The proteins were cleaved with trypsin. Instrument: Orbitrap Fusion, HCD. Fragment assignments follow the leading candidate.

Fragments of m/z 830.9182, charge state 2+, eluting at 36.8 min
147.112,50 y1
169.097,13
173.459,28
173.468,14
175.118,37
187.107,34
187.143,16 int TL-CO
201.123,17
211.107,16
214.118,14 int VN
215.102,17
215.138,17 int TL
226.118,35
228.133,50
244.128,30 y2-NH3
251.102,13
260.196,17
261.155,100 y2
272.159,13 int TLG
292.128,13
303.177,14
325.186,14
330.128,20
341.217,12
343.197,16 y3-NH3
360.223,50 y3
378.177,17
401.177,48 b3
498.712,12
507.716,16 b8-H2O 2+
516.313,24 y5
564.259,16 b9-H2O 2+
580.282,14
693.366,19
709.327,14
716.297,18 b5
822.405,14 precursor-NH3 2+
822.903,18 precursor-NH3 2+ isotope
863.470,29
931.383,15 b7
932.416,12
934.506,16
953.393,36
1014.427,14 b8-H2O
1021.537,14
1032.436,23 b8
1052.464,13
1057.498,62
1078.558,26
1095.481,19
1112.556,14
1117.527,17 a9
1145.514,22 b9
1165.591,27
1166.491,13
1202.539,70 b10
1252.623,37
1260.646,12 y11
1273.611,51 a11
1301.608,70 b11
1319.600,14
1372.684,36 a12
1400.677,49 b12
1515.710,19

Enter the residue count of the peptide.
A total of 14 residues.

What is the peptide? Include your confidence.
REDWEQSTLGVVNK
Match confidence: confident, 99%

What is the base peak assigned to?
m/z 261.155 is labelled y2, which refers to the last 2 residues (NK), charge 1+.

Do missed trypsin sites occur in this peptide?
1: after R1.

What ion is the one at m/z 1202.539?
m/z 1202.539 is identified as b10, representing the first 10 residues (REDWEQSTLG), charge 1+.

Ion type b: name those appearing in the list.
b3, b5, b7, b8, b9, b10, b11 and b12.